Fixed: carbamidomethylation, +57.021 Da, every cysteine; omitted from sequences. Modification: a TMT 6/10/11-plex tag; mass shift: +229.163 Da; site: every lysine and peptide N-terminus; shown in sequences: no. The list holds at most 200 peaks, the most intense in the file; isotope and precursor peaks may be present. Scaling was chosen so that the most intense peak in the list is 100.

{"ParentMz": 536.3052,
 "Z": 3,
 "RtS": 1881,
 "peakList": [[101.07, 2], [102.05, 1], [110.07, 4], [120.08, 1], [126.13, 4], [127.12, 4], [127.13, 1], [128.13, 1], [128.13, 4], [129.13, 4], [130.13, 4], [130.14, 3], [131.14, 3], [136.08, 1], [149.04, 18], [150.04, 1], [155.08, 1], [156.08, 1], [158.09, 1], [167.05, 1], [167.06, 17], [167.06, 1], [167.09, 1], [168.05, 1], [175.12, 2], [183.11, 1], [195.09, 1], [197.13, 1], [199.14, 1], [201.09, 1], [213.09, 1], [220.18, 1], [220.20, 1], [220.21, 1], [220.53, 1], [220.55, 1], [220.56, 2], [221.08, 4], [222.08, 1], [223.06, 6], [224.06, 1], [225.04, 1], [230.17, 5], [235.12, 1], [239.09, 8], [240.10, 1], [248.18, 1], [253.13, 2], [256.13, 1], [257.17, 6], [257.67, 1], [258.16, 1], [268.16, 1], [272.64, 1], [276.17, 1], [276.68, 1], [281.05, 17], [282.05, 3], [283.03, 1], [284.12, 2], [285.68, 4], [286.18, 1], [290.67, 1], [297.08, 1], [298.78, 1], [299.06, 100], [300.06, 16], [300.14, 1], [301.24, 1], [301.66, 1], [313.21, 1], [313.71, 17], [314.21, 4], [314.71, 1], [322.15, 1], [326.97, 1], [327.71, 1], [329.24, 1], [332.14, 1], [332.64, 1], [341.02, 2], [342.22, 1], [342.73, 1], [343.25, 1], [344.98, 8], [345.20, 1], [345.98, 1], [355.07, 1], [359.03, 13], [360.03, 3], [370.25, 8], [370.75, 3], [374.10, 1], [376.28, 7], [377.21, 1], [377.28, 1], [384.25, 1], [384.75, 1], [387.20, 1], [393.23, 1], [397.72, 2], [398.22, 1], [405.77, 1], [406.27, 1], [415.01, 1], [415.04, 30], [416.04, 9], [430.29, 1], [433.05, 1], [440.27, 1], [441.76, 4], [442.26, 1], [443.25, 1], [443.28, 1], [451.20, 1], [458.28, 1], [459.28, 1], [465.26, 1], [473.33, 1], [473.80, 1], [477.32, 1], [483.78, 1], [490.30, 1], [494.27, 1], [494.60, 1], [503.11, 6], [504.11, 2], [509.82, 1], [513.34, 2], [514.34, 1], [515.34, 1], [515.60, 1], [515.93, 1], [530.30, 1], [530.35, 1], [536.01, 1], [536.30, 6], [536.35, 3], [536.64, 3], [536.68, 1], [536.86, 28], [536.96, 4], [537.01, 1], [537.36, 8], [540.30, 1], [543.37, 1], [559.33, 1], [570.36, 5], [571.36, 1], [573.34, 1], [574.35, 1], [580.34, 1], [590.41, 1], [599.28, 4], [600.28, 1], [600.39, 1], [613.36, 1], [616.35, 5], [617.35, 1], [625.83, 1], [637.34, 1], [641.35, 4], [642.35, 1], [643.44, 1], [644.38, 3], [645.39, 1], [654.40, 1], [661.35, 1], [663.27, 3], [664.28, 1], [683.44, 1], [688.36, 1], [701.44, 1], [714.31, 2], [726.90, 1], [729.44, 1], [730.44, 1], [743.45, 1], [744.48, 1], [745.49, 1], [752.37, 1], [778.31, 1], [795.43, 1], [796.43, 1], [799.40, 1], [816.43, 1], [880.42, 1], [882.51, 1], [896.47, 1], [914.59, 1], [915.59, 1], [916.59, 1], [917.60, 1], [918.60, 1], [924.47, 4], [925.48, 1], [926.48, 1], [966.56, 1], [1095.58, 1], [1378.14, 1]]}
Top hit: YFTPGEIGHK
How sure: probable, 90%
Theoretical neutral mass: 1605.8921 Da; Mass error: +1.1 ppm; Share of listed intensity explained: 18%; Cleavages seen: 8 of 9; From protein: Thiamine-monophosphate kinase (thiL, A0A6P1ZH12); Position in protein: 75-84; Protein's organism: Oceanidesulfovibrio marinus; Order not fixed by the main ion series: P4-G5
Peak identities: immonium E at 102.05; immonium H at 110.07; immonium F at 120.08; tag reporter at 126.13; tag reporter at 127.12; tag reporter at 127.13; tag reporter at 128.13; tag reporter at 128.13; tag reporter at 129.13; tag reporter at 130.13; tag reporter at 130.14; tag reporter at 131.14; immonium Y at 136.08; whole tag at 230.17; y2^2 at 257.17; y2^2+i at 257.67; y3^2 at 285.68; y3^2+i at 286.18; y4^2 at 342.22; y4^2+i at 342.73; y1 at 376.28; y1+i at 377.28; b1 at 393.23; y7^2 at 483.78; y2 at 513.34; y2+i at 514.34; parent-H2O^3 at 530.30; parent^3 at 536.30; parent^3+i at 536.64; b2 at 540.30; y3 at 570.36; y3+i at 571.36; a3 at 613.36; b3 at 641.35; b3+i at 642.35; y4 at 683.44; b5 at 795.43; b5+i at 796.43; a6 at 896.47; b6 at 924.47; b6+i at 925.48; b6+2i at 926.48; y7 at 966.56

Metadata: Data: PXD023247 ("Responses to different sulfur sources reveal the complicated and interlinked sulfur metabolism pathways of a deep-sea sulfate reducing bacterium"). Taxon: Oceanidesulfovibrio marinus. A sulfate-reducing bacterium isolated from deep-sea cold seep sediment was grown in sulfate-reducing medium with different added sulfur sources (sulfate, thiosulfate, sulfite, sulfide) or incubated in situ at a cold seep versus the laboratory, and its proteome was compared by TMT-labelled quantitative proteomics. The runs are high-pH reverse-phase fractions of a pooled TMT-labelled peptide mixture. Experimental condition: run type: fraction series; strain: CS1; material: cells. The peptides come from proteins digested with trypsin. The mass spectrometer used was Q Exactive Plus, with HCD as the fragmentation method.